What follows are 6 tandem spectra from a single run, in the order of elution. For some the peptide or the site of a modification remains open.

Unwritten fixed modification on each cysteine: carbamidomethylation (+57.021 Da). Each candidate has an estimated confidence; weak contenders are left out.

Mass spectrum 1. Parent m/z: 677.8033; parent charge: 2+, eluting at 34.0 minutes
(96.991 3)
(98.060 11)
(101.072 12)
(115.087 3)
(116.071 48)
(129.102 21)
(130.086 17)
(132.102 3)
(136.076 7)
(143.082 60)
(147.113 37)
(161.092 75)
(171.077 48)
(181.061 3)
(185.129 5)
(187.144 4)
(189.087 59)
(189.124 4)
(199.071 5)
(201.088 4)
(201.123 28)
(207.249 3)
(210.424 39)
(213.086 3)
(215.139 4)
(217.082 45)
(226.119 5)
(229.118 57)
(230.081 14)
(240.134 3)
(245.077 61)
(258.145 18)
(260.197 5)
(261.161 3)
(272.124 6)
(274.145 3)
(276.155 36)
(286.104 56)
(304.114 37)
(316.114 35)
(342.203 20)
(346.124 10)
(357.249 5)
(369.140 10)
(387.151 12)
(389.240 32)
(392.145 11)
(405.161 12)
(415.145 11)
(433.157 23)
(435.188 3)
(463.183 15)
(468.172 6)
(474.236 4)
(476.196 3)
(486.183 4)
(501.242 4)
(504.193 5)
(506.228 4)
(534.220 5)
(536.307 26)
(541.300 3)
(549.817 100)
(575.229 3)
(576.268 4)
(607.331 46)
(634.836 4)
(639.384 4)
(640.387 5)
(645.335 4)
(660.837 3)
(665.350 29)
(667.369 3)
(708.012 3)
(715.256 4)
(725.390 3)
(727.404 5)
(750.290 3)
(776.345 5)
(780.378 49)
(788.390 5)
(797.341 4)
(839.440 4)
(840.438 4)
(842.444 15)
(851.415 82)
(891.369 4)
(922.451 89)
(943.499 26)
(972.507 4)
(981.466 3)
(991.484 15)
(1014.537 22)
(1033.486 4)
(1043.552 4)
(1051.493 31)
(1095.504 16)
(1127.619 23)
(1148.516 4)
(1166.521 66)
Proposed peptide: STDEAADEFIEK (almost certain, 99%)
PTMs: none
Elemental formula: C57H87N13O25
Explained intensity: 63%
Source protein: RNA-binding protein (slr0193, Q55765)
Assignments: 922.451 = y8 | 851.415 = y7 | 161.092 = a2 | 1166.521 = y10 | 245.077 = internal DE | 143.082 = internal AA | 189.087 = b2 | 286.104 = b3-H2O | 780.378 = y6 | 171.077 = b2-H2O | 217.082 = internal TD | 147.113 = y1 | 304.114 = b3 | 276.155 = y2 | 316.114 = internal DEA | 389.240 = y3 | 1051.493 = y9 | 665.350 = y5 | 536.307 = y4 | 433.157 = b4 | 129.102 = y1-H2O | 258.145 = y2-H2O | 130.086 = y1-NH3 | 463.183 = internal ADEF | 387.151 = internal DEAA | 405.161 = a4 | 392.145 = internal DEF | 415.145 = b4-H2O | 346.124 = internal TDE | 272.124 = internal EAA | 199.071 = internal TD-H2O | 504.193 = b5 | 201.088 = internal EA | 1148.516 = y10-H2O | 1033.486 = y9-H2O | 486.183 = b5-H2O | 476.196 = a5 | 575.229 = b6 | 115.087 = internal AA-CO | 261.161 = internal FI

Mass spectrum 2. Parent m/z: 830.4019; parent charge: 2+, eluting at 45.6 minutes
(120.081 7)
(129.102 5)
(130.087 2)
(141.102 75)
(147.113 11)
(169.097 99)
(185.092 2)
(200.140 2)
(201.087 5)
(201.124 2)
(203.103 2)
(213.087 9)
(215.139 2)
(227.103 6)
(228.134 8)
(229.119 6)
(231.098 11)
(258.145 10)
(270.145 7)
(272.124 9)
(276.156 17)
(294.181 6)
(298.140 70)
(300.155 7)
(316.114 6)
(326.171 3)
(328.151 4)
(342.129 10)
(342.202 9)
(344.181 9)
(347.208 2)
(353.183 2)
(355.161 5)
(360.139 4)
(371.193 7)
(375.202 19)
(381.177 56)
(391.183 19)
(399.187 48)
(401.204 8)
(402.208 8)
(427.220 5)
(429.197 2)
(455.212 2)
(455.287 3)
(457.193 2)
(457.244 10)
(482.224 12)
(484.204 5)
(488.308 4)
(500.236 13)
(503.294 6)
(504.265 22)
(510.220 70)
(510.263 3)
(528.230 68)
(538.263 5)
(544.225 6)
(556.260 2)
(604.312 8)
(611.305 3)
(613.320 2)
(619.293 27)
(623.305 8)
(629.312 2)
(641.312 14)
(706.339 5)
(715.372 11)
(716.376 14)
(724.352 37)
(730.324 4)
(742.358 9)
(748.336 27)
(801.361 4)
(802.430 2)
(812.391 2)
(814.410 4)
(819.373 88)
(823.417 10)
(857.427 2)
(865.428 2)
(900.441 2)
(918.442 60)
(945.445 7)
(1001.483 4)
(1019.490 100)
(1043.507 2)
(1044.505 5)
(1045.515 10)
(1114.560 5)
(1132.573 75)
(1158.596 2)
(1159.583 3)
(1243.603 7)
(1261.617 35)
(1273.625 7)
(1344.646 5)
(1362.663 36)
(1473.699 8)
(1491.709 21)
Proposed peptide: [Delta:H(2)C(2)]-AAETELTVAEDLDEK (highly likely, 90%)
PTMs: an acetaldehyde adduct on the N-terminus
Explained intensity: 84%
Source protein: Ssl0467 protein (ssl0467, P73875)
Assignments: 1019.490 = y9 | 169.097 = b2 | 819.373 = y7 | 141.102 = a2 | 1132.573 = y10 | 510.220 = b5-H2O | 298.140 = b3 | 528.230 = b5 | 918.442 = y8 | 381.177 = b4-H2O | 399.187 = b4 | 724.352 = b7-H2O | 1362.663 = y12 | 1261.617 = y11 | 619.293 = y5 | 748.336 = y6 | 504.265 = y4 | 1491.709 = y13 | 391.183 = y3 | 276.156 = y2 | 641.312 = b6 | 500.236 = a5 | 147.113 = y1 | 231.098 = internal ET | 258.145 = y2-H2O | 342.129 = internal ETE-H2O | 823.417 = b8-H2O | 213.087 = internal ET-H2O | 344.181 = internal TEL | 742.358 = b7 | 401.204 = internal TVAE | 623.305 = b6-H2O | 1473.699 = y13-H2O | 270.145 = a3 | 371.193 = a4 | 1243.603 = y11-H2O | 300.155 = internal VAE | 229.119 = internal DL | 316.114 = internal AED | 201.087 = internal AE | 129.102 = y1-H2O | 1344.646 = y12-H2O | 1114.560 = y10-H2O | 1001.483 = y9-H2O | 730.324 = y6-H2O | 360.139 = internal ETE | 801.361 = y7-H2O | 326.171 = internal TEL-H2O | 429.197 = internal AEDL | 215.139 = internal LT | 613.320 = a6 | 203.103 = internal ET-CO | 201.124 = internal TV | 130.087 = y1-NH3

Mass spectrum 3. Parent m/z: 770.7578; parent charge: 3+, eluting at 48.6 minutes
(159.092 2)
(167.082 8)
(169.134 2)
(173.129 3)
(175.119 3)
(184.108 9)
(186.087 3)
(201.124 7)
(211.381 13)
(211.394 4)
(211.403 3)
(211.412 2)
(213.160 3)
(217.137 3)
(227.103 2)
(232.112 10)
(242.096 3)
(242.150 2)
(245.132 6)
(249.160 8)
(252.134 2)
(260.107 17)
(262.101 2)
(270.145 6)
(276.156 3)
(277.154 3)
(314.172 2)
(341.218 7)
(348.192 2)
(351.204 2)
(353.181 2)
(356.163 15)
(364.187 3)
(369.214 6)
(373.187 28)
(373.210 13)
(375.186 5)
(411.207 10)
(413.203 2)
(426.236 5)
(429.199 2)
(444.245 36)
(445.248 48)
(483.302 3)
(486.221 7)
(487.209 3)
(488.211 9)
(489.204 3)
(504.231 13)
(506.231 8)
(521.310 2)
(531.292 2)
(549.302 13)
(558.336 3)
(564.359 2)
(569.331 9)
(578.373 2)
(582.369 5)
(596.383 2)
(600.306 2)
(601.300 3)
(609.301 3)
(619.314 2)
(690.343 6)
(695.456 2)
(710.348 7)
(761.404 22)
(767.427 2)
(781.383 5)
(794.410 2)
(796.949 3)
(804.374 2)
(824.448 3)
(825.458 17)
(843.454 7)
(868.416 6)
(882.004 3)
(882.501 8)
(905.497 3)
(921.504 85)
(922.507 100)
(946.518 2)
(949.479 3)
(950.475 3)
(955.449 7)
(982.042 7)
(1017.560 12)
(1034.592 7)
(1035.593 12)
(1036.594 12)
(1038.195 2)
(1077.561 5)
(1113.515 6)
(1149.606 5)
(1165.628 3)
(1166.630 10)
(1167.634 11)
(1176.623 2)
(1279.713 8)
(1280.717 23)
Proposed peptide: YLAAELGPQNIRVN[Deamidated]GISAGPIR (about even, 60%) or YLAAELGPQN[Deamidated]IRVNGISAGPIR (less likely, 5%)
Assignments for the leading candidate: 825.458 = y16²⁺ | 1017.560 = y20²⁺ | 249.160 = a2 | 982.042 = y19²⁺ | 796.949 = y15²⁺ | 882.004 = y17²⁺ | 277.154 = b2 | 175.119 = y1 | 946.518 = y18²⁺ | 348.192 = b3

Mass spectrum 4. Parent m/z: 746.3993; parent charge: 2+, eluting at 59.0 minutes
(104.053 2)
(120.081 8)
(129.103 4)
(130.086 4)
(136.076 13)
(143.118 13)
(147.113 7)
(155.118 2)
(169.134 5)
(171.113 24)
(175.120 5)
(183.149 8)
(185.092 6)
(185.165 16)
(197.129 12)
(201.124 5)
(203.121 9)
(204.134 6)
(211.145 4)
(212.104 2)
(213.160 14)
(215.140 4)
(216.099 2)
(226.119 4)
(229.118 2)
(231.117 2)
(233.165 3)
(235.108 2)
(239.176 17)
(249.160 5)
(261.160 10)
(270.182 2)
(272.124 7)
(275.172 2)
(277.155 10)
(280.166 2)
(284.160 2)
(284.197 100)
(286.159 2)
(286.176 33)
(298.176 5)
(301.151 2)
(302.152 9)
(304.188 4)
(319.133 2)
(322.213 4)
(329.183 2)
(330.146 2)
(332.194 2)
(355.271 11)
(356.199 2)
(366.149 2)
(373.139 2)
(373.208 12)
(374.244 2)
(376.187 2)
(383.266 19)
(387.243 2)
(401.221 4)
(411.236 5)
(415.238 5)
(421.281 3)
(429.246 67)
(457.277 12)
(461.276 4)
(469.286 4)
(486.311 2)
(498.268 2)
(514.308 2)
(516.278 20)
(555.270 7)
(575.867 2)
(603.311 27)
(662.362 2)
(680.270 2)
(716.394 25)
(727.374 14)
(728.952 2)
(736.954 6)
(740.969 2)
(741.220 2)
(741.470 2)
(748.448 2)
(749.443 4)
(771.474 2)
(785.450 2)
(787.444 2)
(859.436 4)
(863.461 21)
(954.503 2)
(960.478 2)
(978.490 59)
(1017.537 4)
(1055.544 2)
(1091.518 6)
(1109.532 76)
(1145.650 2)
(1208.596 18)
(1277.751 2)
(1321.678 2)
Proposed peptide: GLLVMN[Deamidated]FLSSPGAGK (almost certain, 99%)
PTMs: deamidation on N6
Elemental formula: C67H110N16O20S
Explained intensity: 69%
Source protein: Hydrogenase maturation factor HypB (hypB, P74218)
Assignments: 284.197 = b3 | 1109.532 = y11 | 429.246 = y5 | 978.490 = y10 | 603.311 = y7 | 716.394 = y8 | 171.113 = b2 | 863.461 = y9 | 516.278 = y6 | 383.266 = b4 | 1208.596 = y12 | 185.165 = internal LV-CO | 213.160 = internal LV | 143.118 = a2 | 355.271 = a4 | 261.160 = internal FL | 203.121 = internal VM-CO | 120.081 = immonium F | 147.113 = y1 | 272.124 = internal SSP | 555.270 = y11²⁺ | 204.134 = y2 | 185.092 = internal SP | 1091.518 = y11-H2O | 201.124 = internal LS | 226.119 = internal PGA | 129.103 = y1-H2O | 130.086 = y1-NH3 | 233.165 = internal FL-CO | 514.308 = b5 | 376.187 = internal N[Deamidated]FL | 960.478 = y10-H2O | 486.311 = a5 | 231.117 = internal VM | 104.053 = immonium M | 498.268 = y6-H2O | 275.172 = y3 | 1321.678 = y13 | 332.194 = y4

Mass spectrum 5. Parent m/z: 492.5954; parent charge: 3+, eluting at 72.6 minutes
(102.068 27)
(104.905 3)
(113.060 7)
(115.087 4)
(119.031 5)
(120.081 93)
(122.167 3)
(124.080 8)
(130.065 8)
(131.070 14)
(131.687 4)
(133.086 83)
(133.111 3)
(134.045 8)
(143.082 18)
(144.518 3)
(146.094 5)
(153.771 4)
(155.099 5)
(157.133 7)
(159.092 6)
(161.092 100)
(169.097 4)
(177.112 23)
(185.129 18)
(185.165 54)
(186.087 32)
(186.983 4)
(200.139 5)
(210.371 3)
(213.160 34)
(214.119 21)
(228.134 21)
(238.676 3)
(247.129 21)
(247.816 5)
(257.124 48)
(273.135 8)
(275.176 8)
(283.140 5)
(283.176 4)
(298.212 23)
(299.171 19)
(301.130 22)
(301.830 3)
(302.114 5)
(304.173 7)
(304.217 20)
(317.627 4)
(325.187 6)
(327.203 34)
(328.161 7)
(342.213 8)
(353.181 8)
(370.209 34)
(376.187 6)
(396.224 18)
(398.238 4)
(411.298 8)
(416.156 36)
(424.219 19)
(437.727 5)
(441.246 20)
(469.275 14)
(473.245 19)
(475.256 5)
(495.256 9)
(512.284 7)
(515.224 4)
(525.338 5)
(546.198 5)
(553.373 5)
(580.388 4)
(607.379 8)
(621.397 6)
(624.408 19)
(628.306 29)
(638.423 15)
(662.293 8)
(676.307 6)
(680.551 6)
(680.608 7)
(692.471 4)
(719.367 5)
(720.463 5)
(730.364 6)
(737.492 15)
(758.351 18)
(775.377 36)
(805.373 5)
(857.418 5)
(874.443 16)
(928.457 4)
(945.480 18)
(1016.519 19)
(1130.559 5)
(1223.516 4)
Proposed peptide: LVNWDFVAANLAAA via the M+1 peak (almost certain, 99%)
PTMs: none
Elemental formula: C69H103N17O19
Explained intensity: 47%
Source protein: Superoxide dismutase [Fe] (sodB, P77968)
Assignments: 161.092 = y2 | 120.081 = immonium F | 185.165 = a2 | 257.124 = internal AAN | 775.377 = b6 | 416.156 = internal NWD | 213.160 = b2 | 370.209 = internal AANL | 327.203 = b3 | 628.306 = b5 | 214.119 = y3-H2O | 1016.519 = b9 | 299.171 = internal ANL | 758.351 = b6-NH3 | 143.082 = y2-H2O | 945.480 = b8 | 874.443 = b7 | 159.092 = immonium W | 857.418 = b7-NH3 | 1130.559 = b10 | 928.457 = b8-NH3 | 515.224 = internal VNWD

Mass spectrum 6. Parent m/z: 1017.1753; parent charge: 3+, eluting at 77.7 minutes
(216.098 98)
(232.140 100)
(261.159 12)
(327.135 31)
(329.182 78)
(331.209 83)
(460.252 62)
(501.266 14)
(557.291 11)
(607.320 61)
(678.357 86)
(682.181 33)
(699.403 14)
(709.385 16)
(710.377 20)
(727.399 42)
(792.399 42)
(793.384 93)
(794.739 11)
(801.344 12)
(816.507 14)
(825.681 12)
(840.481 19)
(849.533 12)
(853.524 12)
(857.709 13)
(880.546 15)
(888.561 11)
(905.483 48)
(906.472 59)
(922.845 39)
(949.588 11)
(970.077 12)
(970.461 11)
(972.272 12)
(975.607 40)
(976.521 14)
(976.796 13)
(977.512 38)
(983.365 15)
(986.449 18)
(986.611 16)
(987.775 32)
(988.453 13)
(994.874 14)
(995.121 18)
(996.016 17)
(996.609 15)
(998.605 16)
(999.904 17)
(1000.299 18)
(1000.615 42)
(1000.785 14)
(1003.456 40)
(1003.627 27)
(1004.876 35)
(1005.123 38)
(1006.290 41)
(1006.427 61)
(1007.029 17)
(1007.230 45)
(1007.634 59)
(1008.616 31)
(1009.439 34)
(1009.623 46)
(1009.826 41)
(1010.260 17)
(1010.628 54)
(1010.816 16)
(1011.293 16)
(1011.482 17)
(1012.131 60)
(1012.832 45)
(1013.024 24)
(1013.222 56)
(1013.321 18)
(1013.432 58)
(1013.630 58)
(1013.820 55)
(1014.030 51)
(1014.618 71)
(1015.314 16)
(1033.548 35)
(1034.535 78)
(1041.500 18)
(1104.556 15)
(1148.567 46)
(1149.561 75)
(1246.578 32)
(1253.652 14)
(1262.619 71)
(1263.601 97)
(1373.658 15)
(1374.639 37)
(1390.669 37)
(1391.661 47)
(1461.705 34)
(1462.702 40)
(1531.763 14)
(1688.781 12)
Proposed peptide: TNLLDGLITAFANNQAQNN[Deamidated]GALNAFEVGR via the M+2 peak (highly likely, 85%)
PTMs: deamidation on N19
Elemental formula: C131H207N39O45
Explained intensity: 34%
Source protein: Phenylalanine--tRNA ligase beta subunit (pheT, P74296)
Assignments: 232.140 = y2 | 216.098 = b2 | 678.357 = y6 | 331.209 = y3 | 329.182 = b3 | 1149.561 = y11 13C | 1262.619 = y12 | 460.252 = y4 | 607.320 = y5 | 905.483 = y8 | 1391.661 = y13 13C | 1148.567 = y11 | 727.399 = b7 | 792.399 = y7 | 1462.702 = y14 13C | 1390.669 = y13 | 1033.548 = y10 | 1461.705 = y14 | 710.377 = b7-NH3 | 840.481 = b8 | 709.385 = b7-H2O | 699.403 = a7 | 976.521 = y9 | 557.291 = b5

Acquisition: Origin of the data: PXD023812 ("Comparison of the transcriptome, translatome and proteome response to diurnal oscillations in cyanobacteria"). Sample species: Synechocystis sp. PCC 6803 substr. GT-I. The study asks why oscillating transcription under day-night cycles does not translate into oscillating protein levels in cyanobacteria. Synechocystis sp. PCC 6803 was grown in a turbidostat photobioreactor under an artificial sinusoidal day-night light regime and sampled at five diurnal time points in duplicate. The runs are the shotgun proteomics layer of a transcriptome, translatome and proteome comparison. Recorded for this sample: strain: PCC 6803 substrain GT-I; material: cells; medium: BG-11; setting: turbidostat photobioreactor, artificial day-night light regime, 7% CO2. The proteins were cleaved with trypsin. Tandem mass spectra were obtained on Q Exactive HF by means of HCD fragmentation.